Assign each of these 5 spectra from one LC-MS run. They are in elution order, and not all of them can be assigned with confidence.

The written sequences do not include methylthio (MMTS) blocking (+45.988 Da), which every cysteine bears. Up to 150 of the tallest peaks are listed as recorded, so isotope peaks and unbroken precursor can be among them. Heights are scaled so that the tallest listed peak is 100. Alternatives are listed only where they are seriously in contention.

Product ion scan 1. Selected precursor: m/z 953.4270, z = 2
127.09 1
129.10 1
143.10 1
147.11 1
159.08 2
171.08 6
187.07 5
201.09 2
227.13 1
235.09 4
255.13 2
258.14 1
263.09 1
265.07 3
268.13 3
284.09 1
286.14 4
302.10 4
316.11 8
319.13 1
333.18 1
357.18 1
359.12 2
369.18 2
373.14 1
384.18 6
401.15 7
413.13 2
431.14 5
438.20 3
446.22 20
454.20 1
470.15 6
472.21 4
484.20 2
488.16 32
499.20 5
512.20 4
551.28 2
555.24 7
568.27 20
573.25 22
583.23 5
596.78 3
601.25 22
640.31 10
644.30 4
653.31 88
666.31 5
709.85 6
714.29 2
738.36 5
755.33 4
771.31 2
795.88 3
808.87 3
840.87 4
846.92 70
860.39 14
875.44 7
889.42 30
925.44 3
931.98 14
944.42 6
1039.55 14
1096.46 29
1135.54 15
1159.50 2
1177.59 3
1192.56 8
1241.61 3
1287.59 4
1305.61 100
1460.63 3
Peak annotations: {"147.11": "y1 +K", "333.18": "y3 +GE", "446.22": "y4 +P[Oxidation]", "640.31": "y6 +GH", "755.33": "y7 +D", "925.44": "y9 +GL", "1135.54": "y11 +PP[Oxidation]", "568.27": "y11^2", "1192.56": "y12 +G", "596.78": "y12^2", "1305.61": "y13 +P[Oxidation]", "653.31": "y13^2", "709.85": "y14^2 +L", "738.36": "y15^2 +G", "795.88": "y16^2 +D", "860.39": "y17^2 +E", "187.07": "b2 +DA", "316.11": "b3 +E", "431.14": "b4 +D", "488.16": "b5 +G", "601.25": "b6 +L", "714.29": "b7 +P[Oxidation]", "771.31": "b8 +G", "1460.63": "b15", "129.10": "y1-H2O", "258.14": "y2-H2O", "1287.59": "y13-H2O", "644.30": "y13-H2O^2", "413.13": "b4-H2O", "470.15": "b5-H2O", "583.23": "b6-H2O", "159.08": "a2", "573.25": "a6", "944.42": "parent-H2O^2", "171.08": "internal-P[Oxidation]G", "201.09": "internal-AE", "268.13": "internal-P[Oxidation]GP", "284.09": "internal-EDG-H2O", "286.14": "internal-DGL", "302.10": "internal-EDG", "373.14": "internal-AEDG", "438.20": "internal-P[Oxidation]GPP[Oxidation]G", "551.28": "internal-P[Oxidation]GPP[Oxidation]GL"}
ID: DAEDGLP[Oxidation]GPP[Oxidation]GLDGHP[Oxidation]GEK
Est. probability: 70%

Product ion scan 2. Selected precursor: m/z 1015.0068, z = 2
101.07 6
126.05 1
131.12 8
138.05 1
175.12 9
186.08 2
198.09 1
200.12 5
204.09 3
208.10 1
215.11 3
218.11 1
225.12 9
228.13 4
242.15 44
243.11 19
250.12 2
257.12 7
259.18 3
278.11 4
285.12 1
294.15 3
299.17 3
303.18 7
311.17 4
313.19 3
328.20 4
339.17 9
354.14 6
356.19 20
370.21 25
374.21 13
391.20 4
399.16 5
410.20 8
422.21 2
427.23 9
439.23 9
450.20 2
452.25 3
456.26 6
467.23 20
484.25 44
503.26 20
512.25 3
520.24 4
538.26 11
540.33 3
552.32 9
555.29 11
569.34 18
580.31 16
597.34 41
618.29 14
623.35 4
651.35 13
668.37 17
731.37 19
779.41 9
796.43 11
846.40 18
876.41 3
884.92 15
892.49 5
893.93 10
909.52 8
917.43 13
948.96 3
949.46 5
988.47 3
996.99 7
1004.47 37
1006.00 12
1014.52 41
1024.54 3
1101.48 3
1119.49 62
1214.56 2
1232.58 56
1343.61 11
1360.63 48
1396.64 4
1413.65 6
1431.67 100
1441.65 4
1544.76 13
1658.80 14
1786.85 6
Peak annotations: {"175.12": "y1 +R", "303.18": "y2 +Q", "374.21": "y3 +A", "503.26": "y4 +E", "618.29": "y5 +D", "731.37": "y6 +L", "846.40": "y7 +D", "917.43": "y8 +A", "1004.47": "y9 +S", "1119.49": "y10 +D", "1232.58": "y11 +L", "1360.63": "y12 +Q", "1431.67": "y13 +A", "1544.76": "y14 +I", "1658.80": "y15 +N", "1786.85": "y16 +Q", "893.93": "y16^2", "242.15": "b2 +LQ", "370.21": "b3 +Q", "484.25": "b4 +N", "597.34": "b5 +I", "668.37": "b6 +A", "796.43": "b7 +Q", "909.52": "b8 +L", "1024.54": "b9 +D", "1101.48": "y10-H2O", "1214.56": "y11-H2O", "1343.61": "y12-NH3", "1413.65": "y13-H2O", "884.92": "y16-H2O^2", "948.96": "y17-H2O^2", "467.23": "b4-NH3", "580.31": "b5-NH3", "651.35": "b6-NH3", "779.41": "b7-NH3", "892.49": "b8-NH3", "456.26": "a4", "569.34": "a5", "1006.00": "parent-NH3^2", "215.11": "internal-QN-CO", "228.13": "internal-NI", "243.11": "internal-QN", "257.12": "internal-QQ", "299.17": "internal-NIA", "313.19": "internal-IAQ", "356.19": "internal-QNI", "427.23": "internal-QNIA", "101.07": "immonium Q", "949.46": "y17-H2O^2 M+1"}
ID: LQQNIAQLDSADLDEAQR isolated at M+1
Est. probability: 99%
Cleavages seen: 16 of 17 | Source protein: KASH domain-containing protein (HPBE_LOCUS4197, A0A3P8AH06) | Position in protein: 1058-1075 | Order taken from the database: L1-Q2

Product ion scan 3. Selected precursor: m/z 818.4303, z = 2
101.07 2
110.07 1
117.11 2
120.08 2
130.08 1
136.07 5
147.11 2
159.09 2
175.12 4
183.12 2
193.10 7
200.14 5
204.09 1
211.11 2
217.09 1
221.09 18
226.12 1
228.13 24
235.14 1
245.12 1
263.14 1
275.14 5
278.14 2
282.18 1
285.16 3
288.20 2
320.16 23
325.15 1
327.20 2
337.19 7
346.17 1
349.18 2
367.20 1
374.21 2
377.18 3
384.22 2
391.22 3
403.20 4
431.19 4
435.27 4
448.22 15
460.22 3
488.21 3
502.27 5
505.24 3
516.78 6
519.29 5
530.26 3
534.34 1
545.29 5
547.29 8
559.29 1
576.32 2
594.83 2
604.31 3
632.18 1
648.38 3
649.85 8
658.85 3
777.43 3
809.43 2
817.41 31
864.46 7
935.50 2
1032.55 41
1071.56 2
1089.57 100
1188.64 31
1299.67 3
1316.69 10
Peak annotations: {"175.12": "y1 +R", "288.20": "y2 +L", "435.27": "y3 +F", "534.34": "y4 +V", "648.38": "y5 +N", "777.43": "y6 +E", "864.46": "y7 +S", "935.50": "y8 +A", "1032.55": "y9 +P", "516.78": "y9^2", "1089.57": "y10 +G", "545.29": "y10^2", "1188.64": "y11 +V", "594.83": "y11^2", "1316.69": "y12 +Q", "658.85": "y12^2", "221.09": "b2 +GY", "320.16": "b3 +V", "448.22": "b4 +Q", "547.29": "b5 +V", "604.31": "b6 +G", "1071.56": "y10-H2O", "1299.67": "y12-NH3", "649.85": "y12-H2O^2", "431.19": "b4-NH3", "530.26": "b5-NH3", "193.10": "a2", "519.29": "a5", "576.32": "a6", "809.43": "parent-H2O^2", "200.14": "internal-VQ-CO", "226.12": "internal-GPA", "228.13": "internal-VQ", "235.14": "internal-YV-CO", "263.14": "internal-YV", "285.16": "internal-QVG", "327.20": "internal-VQV", "384.22": "internal-VQVG", "101.07": "immonium Q", "120.08": "immonium F", "136.07": "immonium Y"}
ID: GYVQVGPASENVFLR
Est. probability: 75%

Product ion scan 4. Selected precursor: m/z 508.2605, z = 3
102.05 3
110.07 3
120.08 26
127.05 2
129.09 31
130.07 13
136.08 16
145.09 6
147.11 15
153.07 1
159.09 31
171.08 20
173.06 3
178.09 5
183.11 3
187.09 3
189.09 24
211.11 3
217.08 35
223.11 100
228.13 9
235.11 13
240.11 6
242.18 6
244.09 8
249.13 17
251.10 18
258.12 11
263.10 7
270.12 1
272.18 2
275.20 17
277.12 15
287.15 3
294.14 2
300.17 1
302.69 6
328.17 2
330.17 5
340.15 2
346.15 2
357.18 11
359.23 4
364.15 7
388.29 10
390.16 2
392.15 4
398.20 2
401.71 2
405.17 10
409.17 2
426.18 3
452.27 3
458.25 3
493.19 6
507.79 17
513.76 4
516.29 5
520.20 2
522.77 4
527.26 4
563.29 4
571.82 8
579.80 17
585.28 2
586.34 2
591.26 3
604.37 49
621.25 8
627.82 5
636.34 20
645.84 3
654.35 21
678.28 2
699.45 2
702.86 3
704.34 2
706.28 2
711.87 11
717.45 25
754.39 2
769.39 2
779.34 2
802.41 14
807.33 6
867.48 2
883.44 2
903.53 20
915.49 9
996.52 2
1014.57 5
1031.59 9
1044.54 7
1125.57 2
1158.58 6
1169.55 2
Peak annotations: {"328.17": "y5^2", "802.41": "y6 +F", "401.71": "y6^2", "915.49": "y7 +L", "458.25": "y7^2", "1044.54": "y8 +E", "522.77": "y8^2", "1158.58": "y9 +N", "579.80": "y9^2", "636.34": "y10^2 +L", "251.10": "b2 +SY", "513.76": "y8-H2O^2", "627.82": "y10-NH3^2", "223.11": "a2", "357.18": "internal-LNE", "527.26": "internal-ELFH", "110.07": "immonium H", "120.08": "immonium F", "136.08": "immonium Y"}
ID: SYLNELFHLEEK isolated at M+1
Est. probability: 99%
Cleavages seen: 6 of 11 | Source protein: Lysosomal Pro-X carboxypeptidase (HPBE_LOCUS470, A0A3P7WN17) | Position in protein: 249-260 | Order taken from the database: S1-Y2, H8-K12

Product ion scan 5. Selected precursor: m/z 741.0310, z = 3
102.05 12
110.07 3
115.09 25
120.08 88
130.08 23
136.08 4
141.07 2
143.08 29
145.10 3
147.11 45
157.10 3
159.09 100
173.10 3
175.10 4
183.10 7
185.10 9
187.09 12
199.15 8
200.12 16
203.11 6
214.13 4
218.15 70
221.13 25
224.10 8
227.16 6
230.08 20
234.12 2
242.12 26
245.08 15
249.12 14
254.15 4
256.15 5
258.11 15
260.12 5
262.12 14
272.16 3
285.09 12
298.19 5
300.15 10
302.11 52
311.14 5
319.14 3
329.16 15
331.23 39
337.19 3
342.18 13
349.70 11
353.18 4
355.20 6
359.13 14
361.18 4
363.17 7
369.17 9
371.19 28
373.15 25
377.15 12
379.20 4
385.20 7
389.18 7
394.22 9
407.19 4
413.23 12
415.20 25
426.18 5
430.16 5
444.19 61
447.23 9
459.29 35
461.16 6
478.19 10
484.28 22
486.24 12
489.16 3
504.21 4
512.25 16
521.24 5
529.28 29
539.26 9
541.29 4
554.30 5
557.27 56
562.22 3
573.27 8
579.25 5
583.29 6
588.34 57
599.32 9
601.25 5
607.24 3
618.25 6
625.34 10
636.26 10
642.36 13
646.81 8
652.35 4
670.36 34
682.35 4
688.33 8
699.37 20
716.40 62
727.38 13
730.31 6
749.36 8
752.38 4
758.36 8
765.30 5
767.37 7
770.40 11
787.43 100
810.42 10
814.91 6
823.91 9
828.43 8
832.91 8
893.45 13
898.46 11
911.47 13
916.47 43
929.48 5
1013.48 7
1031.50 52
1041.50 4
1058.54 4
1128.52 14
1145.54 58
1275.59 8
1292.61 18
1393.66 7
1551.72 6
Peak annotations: {"147.11": "y1 +K", "218.15": "y2 +A", "331.23": "y3 +L", "588.34": "y5 +Q[Deamidated]Q", "716.40": "y6 +Q", "787.43": "y7 +A", "394.22": "y7^2", "916.47": "y8 +E", "1031.50": "y9 +D", "1145.54": "y10 +N", "1292.61": "y11 +F", "646.81": "y11^2", "1393.66": "y12 +T", "1551.72": "y14 +GT", "832.91": "y15^2 +L", "143.08": "b2 +AA", "329.16": "b3 +W", "444.19": "b4 +D", "557.27": "b5 +L", "670.36": "b6 +L", "727.38": "b7 +G", "828.43": "b8 +T", "929.48": "b9 +T", "699.37": "y6-NH3", "770.40": "y7-NH3", "898.46": "y8-H2O", "1013.48": "y9-H2O", "1128.52": "y10-NH3", "1275.59": "y11-NH3", "688.33": "y12-H2O^2", "767.37": "y14-H2O^2", "823.91": "y15-H2O^2", "426.18": "b4-H2O", "539.26": "b5-H2O", "652.35": "b6-H2O", "810.42": "b8-H2O", "911.47": "b9-H2O", "1058.54": "b10-H2O", "115.09": "a2", "529.28": "a5", "642.36": "a6", "221.13": "internal-TF-CO", "234.12": "internal-FN-CO", "245.08": "internal-DE", "249.12": "internal-TF", "254.15": "internal-LGT-H2O", "260.12": "internal-GTT", "262.12": "internal-FN", "272.16": "internal-LGT", "302.11": "internal-WD", "363.17": "internal-TFN", "371.19": "internal-Q[Deamidated]QL", "373.15": "internal-AWD", "407.19": "internal-GTTF", "415.20": "internal-WDL", "430.16": "internal-NDEA", "478.19": "internal-TFND", "486.24": "internal-AWDL", "102.05": "immonium E", "120.08": "immonium F", "159.09": "immonium W"}
ID: AAWDLLGTTFNDEAQQ[Deamidated]QLAK
Est. probability: 90%
Next best: AAWDLLGTTFNDEAQQQ[Deamidated]LAK (prob. 10%)
The peaks do not settle the modification site.
Cleavages seen: 17 of 19 | Source protein: GLOBIN domain-containing protein (HPBE_LOCUS21819, A0A183GH14) | Position in protein: 154-173 | Order taken from the database: Q16-Q17

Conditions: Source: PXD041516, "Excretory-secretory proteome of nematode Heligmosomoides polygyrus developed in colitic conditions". The sample was obtained from Heligmosomoides polygyrus bakeri. The study compares the excretory-secretory proteins of Heligmosomoides polygyrus bakeri fourth-stage larvae, males and females, that developed in mice with dextran sulphate sodium-induced colitis or in untreated control mice. Larvae were collected six days after infection, cultured by sex, and their secreted proteins identified by LC-MS/MS. Sample conditions: material: excretory-secretory products; time: L4 stage (6 days post infection). enzyme=trypsin. Instrument of acquisition: LTQ Orbitrap Elite.